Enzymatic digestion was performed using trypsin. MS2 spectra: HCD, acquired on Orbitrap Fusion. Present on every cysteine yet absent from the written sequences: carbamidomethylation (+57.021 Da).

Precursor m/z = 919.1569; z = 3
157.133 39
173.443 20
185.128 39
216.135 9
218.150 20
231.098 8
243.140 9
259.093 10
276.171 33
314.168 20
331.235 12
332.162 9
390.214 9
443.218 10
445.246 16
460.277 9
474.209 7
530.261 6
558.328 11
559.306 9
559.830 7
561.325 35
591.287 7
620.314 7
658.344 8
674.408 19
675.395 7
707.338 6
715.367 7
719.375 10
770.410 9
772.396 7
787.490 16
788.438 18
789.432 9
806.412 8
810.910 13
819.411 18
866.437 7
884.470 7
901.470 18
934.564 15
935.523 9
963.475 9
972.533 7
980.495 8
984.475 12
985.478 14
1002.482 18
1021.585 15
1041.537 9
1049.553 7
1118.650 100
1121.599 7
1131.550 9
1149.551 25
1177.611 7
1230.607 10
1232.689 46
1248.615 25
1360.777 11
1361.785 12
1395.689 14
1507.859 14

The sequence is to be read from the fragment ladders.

Precursor neutral mass is 2754.449 Da (m/z 919.1569, charge state 3+).

y series | from C-terminus | start H2O + H+ (19.018):
y2 218.150: +199.132 = tentatively A + K, order unknown
y3 331.235: +113.085 = L/I
y4 460.277: +129.042 = E
y5 561.325: +101.048 = T
y6 674.408: +113.083 = L/I
y7 787.490: +113.082 = L/I
y8 934.564: +147.074 = F
y9 1021.585: +87.021 = S
y10 1118.650: +97.065 = P
y11 1232.689: +114.039 = N
y12 1360.777: +128.088 = K
y13 1507.859: +147.082 = F
Gap from the last y ion to MH+: 1247.60 = a gap (residues unknown)

With a proton (1.007) as the starting point, the b ladder from the N-terminus reads:
b2 185.128: +184.121 = tentatively A + L/I, order unknown
b3 314.168: +129.040 = E
b4 443.218: +129.050 = E
b6 658.344: +215.126 = tentatively K + S, order unknown
b7 715.367: +57.023 = G
b8 772.396: +57.029 = G
b10 1002.482: +230.086 = tentatively E + T, order unknown
b11 1149.551: +147.069 = F
b12 1248.615: +99.064 = V
b13 1395.689: +147.074 = F

Partial sequence: {184.121}EE{215.126}GG{230.086}FVFKNPSFLLTEL{199.132}. Read L as L or I.

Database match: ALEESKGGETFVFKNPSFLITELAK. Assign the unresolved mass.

- AL: calculated 184.121, observed 184.121
- SK: calculated 215.127, observed 215.126
- ET: calculated 230.090, observed 230.086
- AK: calculated 199.132, observed 199.132
Peptide mass: 2754.448 Da (calculated).

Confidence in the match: firm
Assignments: 157.133 (a2), 185.128 (b2), 216.135 (internal-SK), 218.150 (y2), 231.098 (internal-ET), 259.093 (internal-EE), 276.171 (internal-FK), 314.168 (b3), 331.235 (y3), 332.162 (internal-PSF), 390.214 (internal-FKN), 443.218 (b4), 445.246 (internal-PSFL), 460.277 (y4), 558.328 (internal-PSFLI), 559.830 (y10^2), 561.325 (y5), 658.344 (b6), 674.408 (y6), 715.367 (b7), 772.396 (b8), 787.490 (y7), 810.910 (b15-17^2), 819.411 (b15^2), 934.564 (y8), 984.475 (b10-18), 985.478 (b10-18 isotope), 1002.482 (b10), 1021.585 (y9), 1041.537 (b19^2), 1049.553 (y19^2), 1118.650 (y10), 1131.550 (b11-18), 1149.551 (b11), 1230.607 (b12-18), 1232.689 (y11), 1248.615 (b12), 1360.777 (y12), 1361.785 (y12 isotope), 1395.689 (b13), 1507.859 (y13)